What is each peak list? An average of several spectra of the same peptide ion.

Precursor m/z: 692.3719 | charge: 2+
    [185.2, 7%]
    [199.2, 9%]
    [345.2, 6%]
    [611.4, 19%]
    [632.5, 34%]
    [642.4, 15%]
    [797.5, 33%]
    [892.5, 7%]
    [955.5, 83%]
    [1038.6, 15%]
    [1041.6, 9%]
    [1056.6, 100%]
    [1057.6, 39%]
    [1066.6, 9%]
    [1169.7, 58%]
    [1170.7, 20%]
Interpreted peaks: y5+ (611.4); y7+ (797.5); y9+ (955.5); y10-H2O+ (1038.6); y10+ (1056.6); y10+ isotope (1057.6); y11+ (1169.7); y11+ isotope (1170.7)
Sequence: TLLTGTGETISYK
Match confidence: high, 90%
Elemental formula: C61H102N14O22
Explained intensity: 79%

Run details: Sample organism: Zea mays. The fragments were produced by HCD. Expect fragment mass errors of up to 0.5 m/z.